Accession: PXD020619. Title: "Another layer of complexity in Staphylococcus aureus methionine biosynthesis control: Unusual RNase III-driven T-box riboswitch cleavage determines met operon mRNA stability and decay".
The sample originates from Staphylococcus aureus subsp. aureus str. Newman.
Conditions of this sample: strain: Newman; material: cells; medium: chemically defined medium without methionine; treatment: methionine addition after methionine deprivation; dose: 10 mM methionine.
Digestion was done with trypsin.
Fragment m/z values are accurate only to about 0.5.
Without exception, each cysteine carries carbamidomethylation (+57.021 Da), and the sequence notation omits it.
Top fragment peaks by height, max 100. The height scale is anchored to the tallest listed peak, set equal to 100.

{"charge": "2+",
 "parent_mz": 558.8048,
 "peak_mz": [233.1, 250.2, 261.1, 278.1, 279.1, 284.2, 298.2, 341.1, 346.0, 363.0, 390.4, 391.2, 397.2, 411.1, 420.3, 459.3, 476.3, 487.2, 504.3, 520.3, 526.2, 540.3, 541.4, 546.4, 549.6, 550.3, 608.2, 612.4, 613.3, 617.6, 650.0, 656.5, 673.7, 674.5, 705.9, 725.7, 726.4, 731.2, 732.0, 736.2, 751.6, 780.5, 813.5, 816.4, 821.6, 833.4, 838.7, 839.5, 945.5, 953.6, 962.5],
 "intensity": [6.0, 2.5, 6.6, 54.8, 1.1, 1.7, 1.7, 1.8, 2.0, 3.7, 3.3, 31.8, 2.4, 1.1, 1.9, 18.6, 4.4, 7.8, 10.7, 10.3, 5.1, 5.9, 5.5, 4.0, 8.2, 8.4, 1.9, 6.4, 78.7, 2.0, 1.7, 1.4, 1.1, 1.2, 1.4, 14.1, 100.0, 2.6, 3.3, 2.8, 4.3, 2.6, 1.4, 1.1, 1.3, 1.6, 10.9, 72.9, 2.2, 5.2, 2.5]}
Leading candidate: YNIISEIEK[+8.0142]
ID confidence: 0.99
Competing matches: none close
Elemental formula: C44[13C]6H81N9[15N]2O17 | Explained intensity: 74% | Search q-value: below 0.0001 | Organism: Staphylococcus aureus | Observed mass: 1115.595 Da
Fragment matches: 726.4 = y6, 613.3 = y5, 839.5 = y7, 278.1 = b2, 391.2 = b3, 504.3 = b4, 549.6 = precursor-H2O++, 487.2 = b4-NH3, 261.1 = b2-NH3, 953.6 = y8, 526.2 = y4, 476.3 = a4, 250.2 = a2, 962.5 = b8, 397.2 = y3, 945.5 = b8-NH3, 284.2 = y2, 833.4 = b7